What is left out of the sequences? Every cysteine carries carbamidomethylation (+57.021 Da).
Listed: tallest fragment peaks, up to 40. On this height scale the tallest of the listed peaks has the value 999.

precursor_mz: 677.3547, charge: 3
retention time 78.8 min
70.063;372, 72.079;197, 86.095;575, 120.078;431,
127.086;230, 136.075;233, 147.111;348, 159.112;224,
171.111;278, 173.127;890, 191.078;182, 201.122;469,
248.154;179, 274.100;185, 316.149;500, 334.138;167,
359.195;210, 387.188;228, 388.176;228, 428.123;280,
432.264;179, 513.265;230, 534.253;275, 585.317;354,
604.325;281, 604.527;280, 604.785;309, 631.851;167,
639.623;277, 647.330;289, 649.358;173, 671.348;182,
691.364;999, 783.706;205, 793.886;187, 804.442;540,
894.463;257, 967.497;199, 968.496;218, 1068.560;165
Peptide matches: no peptide assigned
Observed mass: 2029.042 Da

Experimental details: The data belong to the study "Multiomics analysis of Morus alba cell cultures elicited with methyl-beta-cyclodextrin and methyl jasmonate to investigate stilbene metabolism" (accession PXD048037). The material is from Morus alba. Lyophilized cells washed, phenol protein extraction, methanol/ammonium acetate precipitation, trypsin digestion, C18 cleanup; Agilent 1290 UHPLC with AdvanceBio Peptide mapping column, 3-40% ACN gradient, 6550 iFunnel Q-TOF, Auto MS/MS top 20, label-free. Experimental condition: material: suspension culture cells; extract: total protein, phenol extraction, tryptic digest. Protease for the digest: trypsin. Tandem mass spectra were obtained on 6550 iFunnel Q-TOF LC/MS by means of CID fragmentation.